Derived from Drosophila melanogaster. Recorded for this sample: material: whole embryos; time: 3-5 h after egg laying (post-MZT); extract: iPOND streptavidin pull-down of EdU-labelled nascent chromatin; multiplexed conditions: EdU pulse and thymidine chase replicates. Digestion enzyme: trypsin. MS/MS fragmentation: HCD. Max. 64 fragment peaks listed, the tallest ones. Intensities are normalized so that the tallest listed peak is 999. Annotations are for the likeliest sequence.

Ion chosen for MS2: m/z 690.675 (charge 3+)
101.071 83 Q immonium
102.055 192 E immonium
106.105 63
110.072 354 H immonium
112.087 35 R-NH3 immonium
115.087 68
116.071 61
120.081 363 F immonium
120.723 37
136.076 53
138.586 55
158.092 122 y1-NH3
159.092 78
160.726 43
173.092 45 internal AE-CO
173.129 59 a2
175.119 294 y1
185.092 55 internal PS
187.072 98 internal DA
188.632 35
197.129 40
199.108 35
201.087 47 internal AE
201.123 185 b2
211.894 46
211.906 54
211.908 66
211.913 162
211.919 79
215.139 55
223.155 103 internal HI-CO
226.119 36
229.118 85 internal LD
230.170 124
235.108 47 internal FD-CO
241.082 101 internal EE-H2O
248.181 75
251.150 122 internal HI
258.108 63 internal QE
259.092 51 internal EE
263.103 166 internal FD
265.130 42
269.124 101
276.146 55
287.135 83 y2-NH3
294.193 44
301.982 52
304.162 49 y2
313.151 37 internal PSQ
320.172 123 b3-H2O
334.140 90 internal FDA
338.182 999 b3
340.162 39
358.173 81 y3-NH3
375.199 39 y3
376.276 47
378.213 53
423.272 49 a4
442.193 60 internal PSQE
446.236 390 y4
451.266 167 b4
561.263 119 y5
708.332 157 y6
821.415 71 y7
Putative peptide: TVHIPSQEELDIFDAAER (99%)
Mods: none; Theoretical neutral mass: 2069.0065 Da; Explained intensity: 75%; Backbone bonds with an ion: 10 of 17; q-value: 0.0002; Measured neutral mass: 2069.003 Da